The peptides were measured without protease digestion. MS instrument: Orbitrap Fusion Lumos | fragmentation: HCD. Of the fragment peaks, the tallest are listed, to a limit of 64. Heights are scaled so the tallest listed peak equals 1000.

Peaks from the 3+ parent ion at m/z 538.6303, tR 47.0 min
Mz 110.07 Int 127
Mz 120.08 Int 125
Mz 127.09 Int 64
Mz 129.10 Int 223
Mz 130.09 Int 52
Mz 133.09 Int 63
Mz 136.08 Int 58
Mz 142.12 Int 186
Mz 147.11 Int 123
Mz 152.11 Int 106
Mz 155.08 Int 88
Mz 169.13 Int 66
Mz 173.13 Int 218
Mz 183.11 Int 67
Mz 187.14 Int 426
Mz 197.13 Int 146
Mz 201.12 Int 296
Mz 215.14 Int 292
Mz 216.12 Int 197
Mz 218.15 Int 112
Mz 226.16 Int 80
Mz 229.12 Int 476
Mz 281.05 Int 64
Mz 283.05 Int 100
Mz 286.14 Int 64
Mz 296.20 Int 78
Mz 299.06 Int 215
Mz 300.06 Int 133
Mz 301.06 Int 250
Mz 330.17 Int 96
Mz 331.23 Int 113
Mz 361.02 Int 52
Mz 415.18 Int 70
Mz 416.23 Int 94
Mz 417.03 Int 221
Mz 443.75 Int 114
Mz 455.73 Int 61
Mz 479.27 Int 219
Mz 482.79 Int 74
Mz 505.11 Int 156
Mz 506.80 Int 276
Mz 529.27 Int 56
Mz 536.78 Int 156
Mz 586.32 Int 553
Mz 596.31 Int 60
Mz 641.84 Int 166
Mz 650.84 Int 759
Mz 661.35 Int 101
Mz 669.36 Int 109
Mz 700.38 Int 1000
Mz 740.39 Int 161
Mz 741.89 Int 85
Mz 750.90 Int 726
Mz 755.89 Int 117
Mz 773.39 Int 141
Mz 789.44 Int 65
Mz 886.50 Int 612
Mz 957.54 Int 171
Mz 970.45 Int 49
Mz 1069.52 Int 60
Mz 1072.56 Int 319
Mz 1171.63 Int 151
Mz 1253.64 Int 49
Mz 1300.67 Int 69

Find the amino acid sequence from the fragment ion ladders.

The neutral mass of the precursor (m/z 538.6303, 3+) is 1612.869 Da.

The y-ion series, read from the C-terminus, with a start of 19.018 (water plus a proton):
y1 147.11: +128.09 = K
y2 218.15: +71.04 = A
y3 331.23: +113.08 = L/I
y 661.35: +330.12 = an open gap
y 789.44: +128.09 = K
y 886.50: +97.06 = P
y 957.54: +71.04 = A
y 1072.56: +115.02 = D
y 1171.63: +99.07 = V
y 1300.67: +129.04 = E
Between the last y ion and the whole peptide (MH+): 313.21 = an open gap

From these steps alone: (313.21 Da)EVDAPK(330.12 Da)LAK. Mass does not tell L from I, so L stands for either.

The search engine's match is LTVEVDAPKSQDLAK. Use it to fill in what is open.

The gap of 313.21 is LTV, calculated 313.200.
The gap of 330.12 is SQD, calculated 330.118.
The whole peptide comes to 1612.867 Da, against 1612.869 measured.

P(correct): 99%
Ion assignments: 147.11 -> y1; 218.15 -> y2; 331.23 -> y3; 661.35 -> y6; 789.44 -> y7; 886.50 -> y8; 443.75 -> y8++; 957.54 -> y9; 479.27 -> y9++; 1072.56 -> y10; 536.78 -> y10++; 1171.63 -> y11; 586.32 -> y11++; 1300.67 -> y12; 650.84 -> y12++; 700.38 -> y13++; 750.90 -> y14++; 215.14 -> b2; 129.10 -> y1-H2O; 130.09 -> y1-NH3; 201.12 -> y2-NH3; 641.84 -> y12-H2O++; 741.89 -> y14-H2O++; 197.13 -> b2-H2O; 296.20 -> b3-H2O; 187.14 -> a2; 226.16 -> int PK; 229.12 -> int VE; 286.14 -> int VDA; 330.17 -> int TVE; 415.18 -> int EVDA; 669.36 -> int PKSQDL